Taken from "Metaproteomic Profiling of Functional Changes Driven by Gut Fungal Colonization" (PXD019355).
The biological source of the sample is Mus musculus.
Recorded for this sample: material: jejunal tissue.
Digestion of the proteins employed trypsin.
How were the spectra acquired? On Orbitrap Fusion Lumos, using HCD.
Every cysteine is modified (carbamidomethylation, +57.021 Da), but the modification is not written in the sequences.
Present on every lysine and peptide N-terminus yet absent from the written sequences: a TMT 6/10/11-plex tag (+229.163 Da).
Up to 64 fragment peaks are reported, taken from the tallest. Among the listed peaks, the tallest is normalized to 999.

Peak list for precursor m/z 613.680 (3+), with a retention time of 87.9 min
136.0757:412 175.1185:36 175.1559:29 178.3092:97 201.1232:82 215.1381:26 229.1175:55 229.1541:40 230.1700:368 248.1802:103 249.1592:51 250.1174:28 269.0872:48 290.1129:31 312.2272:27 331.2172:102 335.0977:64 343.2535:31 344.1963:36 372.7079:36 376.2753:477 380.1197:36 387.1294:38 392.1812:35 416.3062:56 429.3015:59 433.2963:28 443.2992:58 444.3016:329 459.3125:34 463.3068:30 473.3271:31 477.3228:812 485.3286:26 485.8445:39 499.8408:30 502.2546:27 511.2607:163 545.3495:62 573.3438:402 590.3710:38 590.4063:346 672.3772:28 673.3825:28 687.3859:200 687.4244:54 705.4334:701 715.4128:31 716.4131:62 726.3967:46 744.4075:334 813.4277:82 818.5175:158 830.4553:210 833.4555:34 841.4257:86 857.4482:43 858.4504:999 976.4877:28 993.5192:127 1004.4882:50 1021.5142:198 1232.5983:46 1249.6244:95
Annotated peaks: 376.2753 is y1 +K, 477.3228 is y2 +T, 590.4063 is y3 +I, 705.4334 is y4 +D, 818.5175 is y5 +L, 331.2172 is b1 +T, 444.3016 is b2 +L, 573.3438 is b3 +E, 687.3859 is b4 +N, 744.4075 is b5 +G, 858.4504 is b6 +N, 1021.5142 is b7 +Y, 1249.6244 is b9 +LD, 459.3125 is y2-18, 687.4244 is y4-18, 726.3967 is b5-18, 841.4257 is b6-17, 1004.4882 is b7-17, 1232.5983 is b9-17, 416.3062 is a2, 545.3495 is a3, 716.4131 is a5, 830.4553 is a6, 993.5192 is a7, 201.1232 is internal-LD-28, 215.1381 is internal-IT, 229.1175 is internal-LD, 392.1812 is internal-YLD, 136.0757 is imm. Y, 230.1700 is cleaved tag
Top hit: TLENGNYLDITK, probability 0.99
Monoisotopic mass: 1838.0191 Da
Bonds covered: 11 of 11
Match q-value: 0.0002
Protein match: Bile salt-activated lipase (Cel, Q64285)
Species: Mus musculus
Peptide ends: one end was not made by the enzyme